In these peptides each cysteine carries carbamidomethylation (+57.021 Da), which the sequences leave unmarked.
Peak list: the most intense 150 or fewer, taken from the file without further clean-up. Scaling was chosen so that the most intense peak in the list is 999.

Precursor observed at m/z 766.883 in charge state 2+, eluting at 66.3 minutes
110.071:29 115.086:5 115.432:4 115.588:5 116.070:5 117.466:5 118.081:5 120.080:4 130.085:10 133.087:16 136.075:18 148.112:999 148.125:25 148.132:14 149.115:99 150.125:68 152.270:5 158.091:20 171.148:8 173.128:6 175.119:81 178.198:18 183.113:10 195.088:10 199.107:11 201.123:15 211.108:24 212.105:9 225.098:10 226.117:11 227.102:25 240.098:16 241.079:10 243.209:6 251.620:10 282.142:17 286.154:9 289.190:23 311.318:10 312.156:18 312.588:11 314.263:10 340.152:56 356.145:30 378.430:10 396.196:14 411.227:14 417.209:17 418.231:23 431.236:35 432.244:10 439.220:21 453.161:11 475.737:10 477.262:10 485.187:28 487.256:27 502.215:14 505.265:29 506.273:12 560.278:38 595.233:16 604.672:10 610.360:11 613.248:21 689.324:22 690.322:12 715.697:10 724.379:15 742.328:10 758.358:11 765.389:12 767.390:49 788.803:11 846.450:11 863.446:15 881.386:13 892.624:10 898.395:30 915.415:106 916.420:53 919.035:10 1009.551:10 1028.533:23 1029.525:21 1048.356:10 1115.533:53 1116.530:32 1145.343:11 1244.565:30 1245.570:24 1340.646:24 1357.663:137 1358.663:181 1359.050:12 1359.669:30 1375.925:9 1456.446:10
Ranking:
- [Dimethyl]-FLESLPEEEQQR 0.90
Molecular formula: C67H105N17O24
Theoretical neutral mass: 1531.7518 Da
Bonds covered: 9 of 11
Taxon: Mus musculus
Neutral mass: 1531.751 Da
Order taken from the database: P6-E7
Peaks accounted for:
mz,ion
148.11,a_1+
1358.66,b_11+
1357.66,y_11+
915.42,y_7+
149.12,a_1+ M+1
175.12,y_1+
1115.53,y_9+
916.42,y_7+ M+1
560.28,y_4+
431.24,y_3+
1116.53,y_9+ M+1
1244.57,y_10+
356.15,PEE internal
1359.67,b_11+ M+1
898.40,y_7-NH3+
505.27,b_4+
485.19,PEEE internal
487.26,b_4-H2O+
227.10,PE internal
1245.57,y_10+ M+1
1340.65,b_11-H2O+
289.19,b_2+
418.23,b_3+
689.32,y_5+
613.25,PEEEQ internal
158.09,y_1-NH3+
201.12,SL internal
690.32,y_5+ M+1
506.27,b_4+ M+1
199.11,PE-CO internal
758.36,parent-NH3++
183.11,SL-H2O internal
432.24,y_3+ M+1
286.15,y_2-NH3+
173.13,SL-CO internal
120.08,imm F

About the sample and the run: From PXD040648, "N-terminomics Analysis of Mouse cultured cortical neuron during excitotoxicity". Species of origin: Mus musculus. Enzyme: trypsin. Acquisition details: instrument LTQ Orbitrap, fragmentation HCD.